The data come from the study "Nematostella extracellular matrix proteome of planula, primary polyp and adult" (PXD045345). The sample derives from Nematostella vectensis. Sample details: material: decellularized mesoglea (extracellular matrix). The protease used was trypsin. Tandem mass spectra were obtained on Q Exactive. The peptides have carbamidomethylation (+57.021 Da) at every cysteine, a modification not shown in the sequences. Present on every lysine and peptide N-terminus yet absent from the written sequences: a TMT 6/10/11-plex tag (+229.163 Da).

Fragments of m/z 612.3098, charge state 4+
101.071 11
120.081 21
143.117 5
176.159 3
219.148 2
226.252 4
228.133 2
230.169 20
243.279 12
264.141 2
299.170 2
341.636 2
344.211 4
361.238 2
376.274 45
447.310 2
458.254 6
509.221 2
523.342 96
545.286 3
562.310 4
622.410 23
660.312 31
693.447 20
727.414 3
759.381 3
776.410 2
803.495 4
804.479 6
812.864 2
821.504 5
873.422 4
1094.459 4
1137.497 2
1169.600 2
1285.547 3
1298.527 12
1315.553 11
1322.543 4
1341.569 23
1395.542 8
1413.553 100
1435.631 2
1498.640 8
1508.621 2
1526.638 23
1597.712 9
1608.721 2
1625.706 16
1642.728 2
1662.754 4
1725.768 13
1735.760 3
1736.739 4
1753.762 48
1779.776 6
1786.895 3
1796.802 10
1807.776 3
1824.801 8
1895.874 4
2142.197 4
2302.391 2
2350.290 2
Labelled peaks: 101.071 immonium Q, 120.081 immonium F, 228.133 int(NL), 230.169 whole tag, 299.170 int(VQA), 344.211 b1, 376.274 y1, 458.254 b2, 523.342 y2, 545.286 b3, 622.410 y3, 660.312 b4, 693.447 y4, 759.381 b5, 804.479 y5-NH3, 821.504 y5, 873.422 b6, 1395.542 b10-H2O, 1413.553 b10, 1498.640 a11, 1508.621 b11-H2O, 1526.638 b11, 1597.712 a12, 1625.706 b12, 1725.768 a13, 1735.760 b13-H2O, 1736.739 b13-NH3, 1753.762 b13, 1786.895 y13, 1796.802 a14, 1807.776 b14-NH3, 1824.801 b14
Best hit: NNSDVNLCNDLVQAVFK plus a potassium ion in place of a proton (+37.956 Da), site not determined
Confidence: 90%
Protein match: Uncharacterized protein (NEMVEDRAFT_v1g208016, A7S7J3) | Position in protein: 590-606